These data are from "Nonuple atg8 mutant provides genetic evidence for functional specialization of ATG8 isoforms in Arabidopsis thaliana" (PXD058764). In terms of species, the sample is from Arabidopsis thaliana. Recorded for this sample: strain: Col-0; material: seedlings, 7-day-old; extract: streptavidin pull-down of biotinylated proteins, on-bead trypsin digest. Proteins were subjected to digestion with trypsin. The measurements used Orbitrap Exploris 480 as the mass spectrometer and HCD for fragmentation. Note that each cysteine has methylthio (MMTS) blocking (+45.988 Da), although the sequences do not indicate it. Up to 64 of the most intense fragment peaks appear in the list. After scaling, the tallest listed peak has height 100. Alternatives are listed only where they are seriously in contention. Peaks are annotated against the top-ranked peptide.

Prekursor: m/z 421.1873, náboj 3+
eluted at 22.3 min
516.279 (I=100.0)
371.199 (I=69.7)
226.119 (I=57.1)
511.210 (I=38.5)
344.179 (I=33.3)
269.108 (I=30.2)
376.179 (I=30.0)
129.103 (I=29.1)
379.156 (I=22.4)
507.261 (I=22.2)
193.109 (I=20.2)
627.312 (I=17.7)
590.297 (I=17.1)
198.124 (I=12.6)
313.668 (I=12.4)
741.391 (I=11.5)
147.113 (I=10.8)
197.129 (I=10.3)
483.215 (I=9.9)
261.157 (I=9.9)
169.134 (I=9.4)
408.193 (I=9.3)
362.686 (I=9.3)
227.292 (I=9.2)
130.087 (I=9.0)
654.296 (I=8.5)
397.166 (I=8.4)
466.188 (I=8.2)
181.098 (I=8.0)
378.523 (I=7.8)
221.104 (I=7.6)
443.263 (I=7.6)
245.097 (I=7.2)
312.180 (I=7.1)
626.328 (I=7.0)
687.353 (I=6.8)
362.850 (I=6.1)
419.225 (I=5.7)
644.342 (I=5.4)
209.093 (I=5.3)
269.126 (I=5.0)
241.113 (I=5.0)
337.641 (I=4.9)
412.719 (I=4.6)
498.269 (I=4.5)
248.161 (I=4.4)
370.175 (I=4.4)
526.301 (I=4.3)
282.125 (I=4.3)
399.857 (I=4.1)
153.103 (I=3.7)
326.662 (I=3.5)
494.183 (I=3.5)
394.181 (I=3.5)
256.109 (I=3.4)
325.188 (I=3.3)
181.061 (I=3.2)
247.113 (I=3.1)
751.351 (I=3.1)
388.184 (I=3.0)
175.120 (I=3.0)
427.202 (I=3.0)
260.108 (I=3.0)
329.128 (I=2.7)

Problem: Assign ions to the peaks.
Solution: y1-H2O+ = 129.103; y1-NH3+ = 130.087; y1+ = 147.113; a2+ = 241.113; b4++ = 256.109; y2+ = 261.157; b2+ = 269.108; y6-CH4SO++ = 344.179; y6++ = 376.179; b3-H2O+ = 379.156; b3+ = 397.166; p-CH4SO+++ = 399.857; y3+ = 408.193; y4-CH4SO+ = 443.263; a4+ = 483.215; b4-NH3+ = 494.183; y4+ = 507.261; b4+ = 511.210; y5-CH4SO+ = 590.297; y5+ = 654.296; y6-CH4SO+ = 687.353; y6+ = 751.351

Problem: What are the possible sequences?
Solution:
1. HMQNPM[+15.9949]VM[+15.9949]NK [near certain]

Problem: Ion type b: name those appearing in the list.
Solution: b2, b3 and b4.

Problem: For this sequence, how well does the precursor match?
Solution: Calculated m/z: 421.1877; error: -1.0 ppm.